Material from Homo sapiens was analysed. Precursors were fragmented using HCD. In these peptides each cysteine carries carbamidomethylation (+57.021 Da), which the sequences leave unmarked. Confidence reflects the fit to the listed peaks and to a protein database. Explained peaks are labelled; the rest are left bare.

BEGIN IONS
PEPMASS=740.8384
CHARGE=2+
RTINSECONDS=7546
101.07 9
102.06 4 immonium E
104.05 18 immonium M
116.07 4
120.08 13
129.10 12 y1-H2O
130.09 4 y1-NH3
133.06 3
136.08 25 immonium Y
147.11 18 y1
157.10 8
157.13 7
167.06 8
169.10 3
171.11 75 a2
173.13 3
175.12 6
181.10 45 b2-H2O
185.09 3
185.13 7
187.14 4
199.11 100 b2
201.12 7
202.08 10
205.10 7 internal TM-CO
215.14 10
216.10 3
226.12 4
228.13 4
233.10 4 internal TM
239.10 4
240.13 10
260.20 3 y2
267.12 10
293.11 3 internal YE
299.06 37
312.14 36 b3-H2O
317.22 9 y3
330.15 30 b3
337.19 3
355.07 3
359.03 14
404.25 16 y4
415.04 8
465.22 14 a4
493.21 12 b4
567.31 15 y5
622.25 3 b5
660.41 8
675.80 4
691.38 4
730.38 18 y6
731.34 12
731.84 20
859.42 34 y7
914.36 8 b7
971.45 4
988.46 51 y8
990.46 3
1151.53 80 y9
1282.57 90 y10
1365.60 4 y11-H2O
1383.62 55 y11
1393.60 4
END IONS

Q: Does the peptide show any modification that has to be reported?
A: Negative.

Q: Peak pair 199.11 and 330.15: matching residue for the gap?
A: A gap of 131.04 fits methionine (M), residue mass 131.04.

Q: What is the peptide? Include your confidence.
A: {"PTMYEEYYSGLK": "near certain"}

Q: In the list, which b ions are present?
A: b2, b3, b4, b5 and b7.

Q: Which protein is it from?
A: Transcription initiation factor TFIID subunit 5 (TAF5, Q15542), residues 211 to 222.

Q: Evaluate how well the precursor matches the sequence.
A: +2.1 ppm, based on a calculated m/z of 740.8369.

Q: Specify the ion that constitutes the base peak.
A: At m/z 199.11: b2, corresponding to the first 2 residues (PT), charge 1+.